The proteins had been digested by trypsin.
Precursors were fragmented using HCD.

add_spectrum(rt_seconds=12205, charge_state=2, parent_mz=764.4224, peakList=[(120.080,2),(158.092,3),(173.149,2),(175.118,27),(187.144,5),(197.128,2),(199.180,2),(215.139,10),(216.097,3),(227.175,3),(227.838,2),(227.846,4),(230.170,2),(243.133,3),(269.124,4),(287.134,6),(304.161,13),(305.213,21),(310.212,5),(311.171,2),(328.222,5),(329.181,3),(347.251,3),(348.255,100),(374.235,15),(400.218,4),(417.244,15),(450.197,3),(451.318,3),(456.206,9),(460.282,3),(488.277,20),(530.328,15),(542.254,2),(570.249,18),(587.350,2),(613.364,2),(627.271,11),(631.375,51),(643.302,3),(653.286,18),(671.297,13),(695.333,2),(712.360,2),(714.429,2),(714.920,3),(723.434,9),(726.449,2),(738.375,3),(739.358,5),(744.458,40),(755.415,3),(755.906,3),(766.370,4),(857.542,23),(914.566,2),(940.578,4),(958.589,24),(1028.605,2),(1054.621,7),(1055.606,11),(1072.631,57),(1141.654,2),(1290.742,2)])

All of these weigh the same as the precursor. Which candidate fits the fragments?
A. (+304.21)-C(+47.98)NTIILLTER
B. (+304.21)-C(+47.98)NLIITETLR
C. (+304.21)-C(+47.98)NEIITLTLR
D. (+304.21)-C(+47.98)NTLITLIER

It is D, (+304.21)-C(+47.98)NTLITLIER. Matches (b and y ions) = 10 for A, 5 for B, 5 for C and 12 for D.

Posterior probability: 90%
Ions assigned: {"158.092": "y1-NH3", "175.118": "y1", "187.144": "int(TL-CO)", "197.128": "int(TL-H2O)", "199.180": "int(LI-CO)", "215.139": "int(TL)", "216.097": "int(NT)", "227.175": "int(LI)", "243.133": "int(IE)", "287.134": "y2-NH3", "304.161": "y2", "305.213": "cleaved tag", "310.212": "int(TLI-H2O)", "311.171": "int(NTL-H2O)", "328.222": "int(TLI)", "329.181": "int(NTL)", "400.218": "y3-NH3", "417.244": "y3", "456.206": "b1", "530.328": "y4", "542.254": "a2", "570.249": "b2", "613.364": "y5-H2O", "631.375": "y5", "643.302": "a3", "653.286": "b3-H2O", "671.297": "b3", "726.449": "y6-H2O", "744.458": "y6", "755.415": "prec-H2O 2+", "755.906": "prec-NH3 2+", "766.370": "b4-H2O", "857.542": "y7", "940.578": "y8-H2O", "958.589": "y8", "1054.621": "y9-H2O", "1055.606": "y9-NH3", "1072.631": "y9"}